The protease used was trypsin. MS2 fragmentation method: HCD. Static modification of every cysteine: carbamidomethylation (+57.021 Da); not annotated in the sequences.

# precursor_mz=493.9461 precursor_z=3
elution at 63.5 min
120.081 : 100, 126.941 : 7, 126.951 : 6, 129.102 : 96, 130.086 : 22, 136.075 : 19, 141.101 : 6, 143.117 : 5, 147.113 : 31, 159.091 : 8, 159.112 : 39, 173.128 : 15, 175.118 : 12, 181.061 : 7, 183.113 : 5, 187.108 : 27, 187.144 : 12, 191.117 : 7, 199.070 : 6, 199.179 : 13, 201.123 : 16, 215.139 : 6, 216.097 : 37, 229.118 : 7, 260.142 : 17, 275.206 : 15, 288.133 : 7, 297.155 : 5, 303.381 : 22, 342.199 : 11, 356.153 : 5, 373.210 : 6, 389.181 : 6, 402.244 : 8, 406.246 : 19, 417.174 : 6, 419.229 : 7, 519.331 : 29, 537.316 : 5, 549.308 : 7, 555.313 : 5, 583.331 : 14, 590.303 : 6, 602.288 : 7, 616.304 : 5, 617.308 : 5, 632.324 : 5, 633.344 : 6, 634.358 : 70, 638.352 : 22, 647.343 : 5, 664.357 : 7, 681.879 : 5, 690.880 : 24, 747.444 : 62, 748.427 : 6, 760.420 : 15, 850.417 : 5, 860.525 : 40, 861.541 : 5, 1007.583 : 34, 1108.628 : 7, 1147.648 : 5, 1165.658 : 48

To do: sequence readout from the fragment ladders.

The precursor, m/z 493.9461 with charge state 3+, has neutral mass 1478.816 Da.

The y-ion series, read from the C-terminus, with a start of 19.018 (water plus a proton):
y1 147.113: +128.095 = K
y2 275.206: +128.093 = K
y3 406.246: +131.040 = M
y4 519.331: +113.085 = L/I
y5 634.358: +115.027 = D
y6 747.444: +113.086 = L/I
y7 860.525: +113.081 = L/I
y8 1007.583: +147.058 = F
y9 1108.628: +101.045 = T
y10 1165.658: +57.030 = G
End of the y ladder to MH+: 314.17 = perhaps K + W (order unknown)

These steps get as far as (314.17 Da)GTFLLDLMKK, leaving the gaps open. L is written for L/I.

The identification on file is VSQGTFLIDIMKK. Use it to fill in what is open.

The gap of 314.17 is VSQ, calculated 314.159.
Peptide mass: 1478.817 Da (calculated).

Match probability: 99%
Fragment matches:
- imm(F), 120.081
- y_1-18, 129.102
- y_1-17, 130.086
- y_1, 147.113
- a_2, 159.112
- b_2, 187.108
- internal ID-28, 201.123
- internal SQ, 216.097
- internal ID, 229.118
- internal MK, 260.142
- y_2, 275.206
- b_3-18, 297.155
- internal LID, 342.199
- y_3, 406.246
- internal GTFL, 419.229
- y_4, 519.331
- y_10^2, 583.331
- b_6-18, 602.288
- y_5, 634.358
- y_11-18^2, 638.352
- y_12-18^2, 681.879
- y_12^2, 690.880
- y_6, 747.444
- y_7, 860.525
- y_8, 1007.583
- y_9, 1108.628
- y_10-18, 1147.648
- y_10, 1165.658